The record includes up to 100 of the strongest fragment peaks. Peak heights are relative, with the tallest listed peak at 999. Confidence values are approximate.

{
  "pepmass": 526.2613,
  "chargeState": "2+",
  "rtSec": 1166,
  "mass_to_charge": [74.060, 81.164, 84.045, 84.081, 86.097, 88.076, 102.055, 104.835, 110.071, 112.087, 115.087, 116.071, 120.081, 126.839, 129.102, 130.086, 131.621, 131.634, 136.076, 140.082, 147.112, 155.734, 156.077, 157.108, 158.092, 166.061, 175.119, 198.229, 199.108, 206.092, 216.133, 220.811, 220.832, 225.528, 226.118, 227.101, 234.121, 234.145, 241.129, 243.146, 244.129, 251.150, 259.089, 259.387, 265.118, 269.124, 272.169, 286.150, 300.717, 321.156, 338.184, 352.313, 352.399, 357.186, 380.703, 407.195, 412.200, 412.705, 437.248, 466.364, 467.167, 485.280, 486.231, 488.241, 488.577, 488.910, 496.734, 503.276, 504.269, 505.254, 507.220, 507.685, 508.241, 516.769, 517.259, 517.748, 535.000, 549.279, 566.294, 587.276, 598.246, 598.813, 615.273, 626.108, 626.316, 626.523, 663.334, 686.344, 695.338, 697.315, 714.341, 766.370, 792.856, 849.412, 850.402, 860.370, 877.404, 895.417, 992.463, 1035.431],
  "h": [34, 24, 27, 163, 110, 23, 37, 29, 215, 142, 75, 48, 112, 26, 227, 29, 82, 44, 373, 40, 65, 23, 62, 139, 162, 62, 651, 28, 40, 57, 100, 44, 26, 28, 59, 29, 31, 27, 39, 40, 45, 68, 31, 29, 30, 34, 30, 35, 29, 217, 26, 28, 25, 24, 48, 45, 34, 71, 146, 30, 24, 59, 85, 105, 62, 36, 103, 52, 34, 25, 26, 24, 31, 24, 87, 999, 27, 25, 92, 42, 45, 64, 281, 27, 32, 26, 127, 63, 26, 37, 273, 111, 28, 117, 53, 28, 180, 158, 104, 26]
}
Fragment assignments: [(175.119, "y1 +R"), (338.184, "y2 +Y"), (437.248, "y3 +V"), (566.294, "y4 +E"), (695.338, "y5 +E"), (766.370, "y6 +A"), (895.417, "y7 +E"), (286.150, "b2 +RE"), (357.186, "b3 +A"), (486.231, "b4 +E"), (615.273, "b5 +E"), (714.341, "b6 +V"), (877.404, "b7 +Y"), (157.108, "y1-18"), (158.092, "y1-17"), (321.156, "y2-17"), (269.124, "b2-17"), (598.246, "b5-17"), (697.315, "b6-17"), (860.370, "b7-17"), (587.276, "a5"), (686.344, "a6"), (849.412, "a7"), (517.259, "parent-18(2+)"), (517.748, "parent-17(2+)"), (84.045, "imm(E-18)"), (102.055, "imm(E)"), (112.087, "imm(R-17)"), (136.076, "imm(Y)")]
Candidate: REAEEVYR
Assignment confidence: 99%
Lower-ranked matches: none found
Modified residues: none
Elemental formula: C44H70N14O16
Calculated mass: 1050.5094 Da
Precursor mass error: -1.3 ppm
Bond coverage: 7 of 7
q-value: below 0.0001
Protein: Putative RNA-binding protein Luc7-like 2 (LUC7L2, Q9Y383)
Position in protein: 167-174
Order taken from the database: none

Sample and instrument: The sample is from Homo sapiens. Proteins were digested with trypsin. Data were collected with HCD fragmentation on Q Exactive HF-X.